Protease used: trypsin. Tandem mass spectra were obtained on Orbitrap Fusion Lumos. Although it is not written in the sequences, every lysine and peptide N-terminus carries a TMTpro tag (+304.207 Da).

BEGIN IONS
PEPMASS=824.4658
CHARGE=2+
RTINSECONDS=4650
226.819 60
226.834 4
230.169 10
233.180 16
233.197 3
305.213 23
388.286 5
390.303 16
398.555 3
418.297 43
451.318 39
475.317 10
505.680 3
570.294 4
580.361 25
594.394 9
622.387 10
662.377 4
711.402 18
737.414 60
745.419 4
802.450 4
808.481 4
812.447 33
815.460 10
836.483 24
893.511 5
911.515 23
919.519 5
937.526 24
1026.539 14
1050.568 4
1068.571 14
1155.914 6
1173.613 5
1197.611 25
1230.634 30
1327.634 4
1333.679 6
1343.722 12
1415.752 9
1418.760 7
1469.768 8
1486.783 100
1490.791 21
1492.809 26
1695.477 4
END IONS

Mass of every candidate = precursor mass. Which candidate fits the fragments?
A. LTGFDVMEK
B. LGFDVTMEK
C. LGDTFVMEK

Candidate B: LGFDVTMEK. Ion types: b and y; matched: 8 for A, 16 for B and 10 for C.

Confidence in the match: 0.99
Explained peaks:
451.318 y1+
580.361 y2+
711.402 y3+
812.447 y4+
911.515 y5+
1026.539 y6+
1173.613 y7+
1230.634 y8+
418.297 b1+
475.317 b2+
622.387 b3+
737.414 b4+
836.483 b5+
937.526 b6+
1068.571 b7+
1197.611 b8+
893.511 y5-H2O+
919.519 b6-H2O+
1050.568 b7-H2O+
390.303 a1+
594.394 a3+
808.481 a5+
815.460 prec-H2O++
305.213 intact tag